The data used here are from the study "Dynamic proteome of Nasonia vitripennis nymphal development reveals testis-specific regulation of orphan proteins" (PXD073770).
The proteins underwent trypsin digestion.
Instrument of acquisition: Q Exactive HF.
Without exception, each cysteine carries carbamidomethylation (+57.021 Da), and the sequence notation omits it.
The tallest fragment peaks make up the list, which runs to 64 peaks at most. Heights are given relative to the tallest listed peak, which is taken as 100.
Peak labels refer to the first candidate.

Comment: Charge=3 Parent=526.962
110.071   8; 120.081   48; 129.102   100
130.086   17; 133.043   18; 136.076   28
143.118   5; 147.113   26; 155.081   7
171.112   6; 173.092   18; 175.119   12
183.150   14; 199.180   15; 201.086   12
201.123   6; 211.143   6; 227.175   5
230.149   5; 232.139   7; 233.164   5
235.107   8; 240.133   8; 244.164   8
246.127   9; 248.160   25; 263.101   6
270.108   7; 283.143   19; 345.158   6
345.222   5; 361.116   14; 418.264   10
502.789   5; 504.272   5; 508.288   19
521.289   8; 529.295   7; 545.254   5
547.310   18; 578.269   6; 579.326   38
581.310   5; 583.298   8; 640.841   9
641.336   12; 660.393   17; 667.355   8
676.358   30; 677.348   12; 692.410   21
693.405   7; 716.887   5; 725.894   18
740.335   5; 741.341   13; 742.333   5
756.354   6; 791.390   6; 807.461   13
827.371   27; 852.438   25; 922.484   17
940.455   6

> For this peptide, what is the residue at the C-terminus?
That is lysine (K).

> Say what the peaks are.
129.102 y1-H2O, 120.081 F immonium, 676.358 y12++, 147.113 y1, 248.160 y2, 725.894 y13++, 547.310 y5, 660.393 y6, 922.484 y8, 130.086 y1-NH3, 807.461 y7, 418.264 y4, 640.841 y11++, 521.289 parent-NH3+++, 667.355 y12-H2O++, 529.295 b5, 211.143 b2-NH3, 201.123 y4-NH3++, 230.149 y2-H2O, 581.310 b10++, 716.887 b13++

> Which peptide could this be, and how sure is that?
KVATEKDFLEAVTK
ID confidence: very strong, 99%

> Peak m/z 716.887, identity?
mz=716.887; ion=b13++; description=the first 13 residues (KVATEKDFLEAVT), charge 2+

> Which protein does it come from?
26S proteasome regulatory subunit 7 (100113655, A0A7M7G840), residues 403 to 416.